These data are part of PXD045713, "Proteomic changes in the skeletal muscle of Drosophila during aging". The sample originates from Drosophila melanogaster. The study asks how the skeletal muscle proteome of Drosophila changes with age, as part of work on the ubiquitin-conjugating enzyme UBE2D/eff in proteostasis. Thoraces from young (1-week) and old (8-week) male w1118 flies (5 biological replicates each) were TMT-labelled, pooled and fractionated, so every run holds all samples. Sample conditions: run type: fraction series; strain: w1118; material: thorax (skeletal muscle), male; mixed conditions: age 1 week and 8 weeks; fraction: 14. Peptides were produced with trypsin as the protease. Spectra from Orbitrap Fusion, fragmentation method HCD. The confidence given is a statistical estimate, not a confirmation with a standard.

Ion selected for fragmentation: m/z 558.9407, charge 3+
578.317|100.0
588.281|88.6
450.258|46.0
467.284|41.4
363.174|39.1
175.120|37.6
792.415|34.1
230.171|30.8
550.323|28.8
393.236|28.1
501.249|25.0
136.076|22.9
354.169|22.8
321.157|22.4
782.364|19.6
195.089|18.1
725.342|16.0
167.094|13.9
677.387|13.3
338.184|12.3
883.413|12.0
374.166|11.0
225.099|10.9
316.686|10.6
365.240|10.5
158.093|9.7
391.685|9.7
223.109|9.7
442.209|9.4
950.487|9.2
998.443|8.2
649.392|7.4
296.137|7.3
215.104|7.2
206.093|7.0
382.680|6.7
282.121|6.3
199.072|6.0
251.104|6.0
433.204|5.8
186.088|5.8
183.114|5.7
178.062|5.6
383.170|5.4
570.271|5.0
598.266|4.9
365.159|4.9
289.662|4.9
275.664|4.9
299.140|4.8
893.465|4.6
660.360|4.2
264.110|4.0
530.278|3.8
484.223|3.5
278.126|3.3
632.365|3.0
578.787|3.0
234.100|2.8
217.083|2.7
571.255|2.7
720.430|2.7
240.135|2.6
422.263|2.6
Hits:
- [TMT6plex]-YGQVDTGHSYYR - 0.99
Calculated monoisotopic mass: 1673.8001 Da
Mass error: +0.1 ppm
Measured neutral mass: 1673.800 Da
Order not shown by the fragments: none
Fragment matches:
578.317|100.0 (b3)
588.281|88.6 (y4)
450.258|46.0 (b2)
467.284|41.4 (?)
363.174|39.1 (y5++)
175.120|37.6 (y1)
792.415|34.1 (b5)
230.171|30.8 (intact tag)
550.323|28.8 (a3)
393.236|28.1 (b1)
501.249|25.0 (y3)
136.076|22.9 (Y immonium)
354.169|22.8 (y5-H2O++)
321.157|22.4 (y2-NH3)
782.364|19.6 (y6)
195.089|18.1 (GH internal)
725.342|16.0 (y5)
167.094|13.9 (GH-CO internal)
677.387|13.3 (b4)
338.184|12.3 (y2)
883.413|12.0 (y7)
374.166|11.0 (?)
225.099|10.9 (HS internal)
316.686|10.6 (?)
365.240|10.5 (a1)
158.093|9.7 (y1-NH3)
391.685|9.7 (y6++)
223.109|9.7 (SY-CO internal)
442.209|9.4 (y7++)
950.487|9.2 (b7)
998.443|8.2 (y8)
649.392|7.4 (a4)
296.137|7.3 (TGH internal)
215.104|7.2 (VD internal)
206.093|7.0 (?)
382.680|6.7 (y6-H2O++)
282.121|6.3 (GHS internal)
199.072|6.0 (DT-H2O internal)
251.104|6.0 (SY internal)
433.204|5.8 (y7-H2O++)
186.088|5.8 (GQ internal)
183.114|5.7 (?)
178.062|5.6 (?)
383.170|5.4 (y6-NH3++)
570.271|5.0 (y4-H2O)
598.266|4.9 (?)
365.159|4.9 (?)
289.662|4.9 (?)
275.664|4.9 (?)
299.140|4.8 (?)
893.465|4.6 (b6)
660.360|4.2 (b4-NH3)
264.110|4.0 (GHS-H2O internal)
530.278|3.8 (?)
484.223|3.5 (y3-NH3)
278.126|3.3 (TGH-H2O internal)
632.365|3.0 (?)
578.787|3.0 (b9-H2O++)
234.100|2.8 (?)
217.083|2.7 (DT internal)
571.255|2.7 (y4-NH3)
720.430|2.7 (?)
240.135|2.6 (?)
422.263|2.6 (a2)